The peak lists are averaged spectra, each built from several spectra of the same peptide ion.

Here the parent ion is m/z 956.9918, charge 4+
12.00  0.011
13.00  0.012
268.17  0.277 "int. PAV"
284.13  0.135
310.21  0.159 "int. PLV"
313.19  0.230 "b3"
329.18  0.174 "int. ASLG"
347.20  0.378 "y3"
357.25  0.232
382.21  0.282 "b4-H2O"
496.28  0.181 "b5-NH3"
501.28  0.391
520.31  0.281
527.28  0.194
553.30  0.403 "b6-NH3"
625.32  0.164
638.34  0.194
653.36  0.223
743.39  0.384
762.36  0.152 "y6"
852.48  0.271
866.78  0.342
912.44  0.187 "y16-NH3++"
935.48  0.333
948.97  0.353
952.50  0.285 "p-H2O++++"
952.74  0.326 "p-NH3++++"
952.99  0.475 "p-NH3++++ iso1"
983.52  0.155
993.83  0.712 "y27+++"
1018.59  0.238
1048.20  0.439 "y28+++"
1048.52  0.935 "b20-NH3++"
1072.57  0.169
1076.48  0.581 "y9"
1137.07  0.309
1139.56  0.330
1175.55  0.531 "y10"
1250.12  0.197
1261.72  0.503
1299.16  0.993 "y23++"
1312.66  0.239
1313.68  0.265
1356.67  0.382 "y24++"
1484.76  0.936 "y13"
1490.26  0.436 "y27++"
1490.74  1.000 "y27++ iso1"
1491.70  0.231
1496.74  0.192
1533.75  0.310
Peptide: QIASLGIYPAVDPLDSTSRQLDPLVVGQEHYDTAR
Confidence in the match: high, 90%
Could also be: none close
PTMs: none | Chemical formula: C168H266N46O56 | Calculated monoisotopic mass: 3823.9381 Da | Share of listed intensity explained: 61% | Bond coverage: 10 of 34 | From protein: ATP synthase subunit beta (atpD, P0ABB4) | Residues: 325-359 | Order not shown by the fragments: Q1-A3, S4-I7, P9-V11, P13-D22, P23-V25, G27-E29, H30-D32, T33-R35

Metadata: The specimen is from Escherichia coli. Tandem mass spectra were obtained by HCD.